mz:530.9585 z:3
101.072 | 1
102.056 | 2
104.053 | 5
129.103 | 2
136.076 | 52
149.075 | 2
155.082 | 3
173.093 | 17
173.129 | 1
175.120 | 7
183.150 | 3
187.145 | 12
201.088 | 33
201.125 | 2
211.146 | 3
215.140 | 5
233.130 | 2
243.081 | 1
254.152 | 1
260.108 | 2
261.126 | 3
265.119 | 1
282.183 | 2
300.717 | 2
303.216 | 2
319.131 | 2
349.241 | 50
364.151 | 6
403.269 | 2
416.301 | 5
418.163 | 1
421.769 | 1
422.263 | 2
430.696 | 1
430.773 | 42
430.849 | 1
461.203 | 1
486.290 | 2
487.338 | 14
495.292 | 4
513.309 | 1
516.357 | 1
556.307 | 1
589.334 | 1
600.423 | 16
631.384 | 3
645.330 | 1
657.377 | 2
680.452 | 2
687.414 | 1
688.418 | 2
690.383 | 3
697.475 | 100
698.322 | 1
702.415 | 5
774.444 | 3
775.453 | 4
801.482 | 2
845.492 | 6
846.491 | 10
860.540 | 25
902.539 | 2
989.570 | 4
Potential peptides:
* MQQTISTVADIKQK	probable, 90%
Formula: C67H119N19O23S
Mass error: +5.6 ppm
Bond coverage: 8 of 13
From protein: Uncharacterized protein (C3Y92_01315, A0A4P6HLI5)
Precursor neutral mass: 1589.854 Da
Stretches of unproven order: M1-Q2, Q3-I5, K12-K14
Ions assigned: {"403.269": "y3 +KQK", "516.357": "y4 +I", "631.384": "y5 +D", "702.415": "y6 +A", "801.482": "y7 +V", "902.539": "y8 +T", "989.570": "y9 +S", "495.292": "y9++", "260.108": "b2 +MQ", "129.103": "y1-H2O", "486.290": "y9-H2O++", "657.377": "y12-H2O++", "243.081": "b2-NH3", "101.072": "imm(Q)", "104.053": "imm(M)"}
Apparently also in the isolation window: AEYPLAIKR, 2+, precursor 530.81. Ions: y1 175.120, b2 201.088, y2 303.216, b3 364.151, y3 416.301, b4 461.203, y4 487.338, y5 600.423, b6 645.330, y6 697.475, y7 860.540

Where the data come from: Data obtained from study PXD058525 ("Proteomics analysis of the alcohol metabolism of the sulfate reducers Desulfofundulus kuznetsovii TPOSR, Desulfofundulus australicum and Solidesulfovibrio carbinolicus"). The sample: material: cells; genotype: wild type; treatment: electron donor: methanol; dose: 20 mM; medium: sulfate basal medium with cobalt and vitamin B12; time: mid-exponential phase. Digest: trypsin. Setup: Orbitrap Exploris 480, HCD.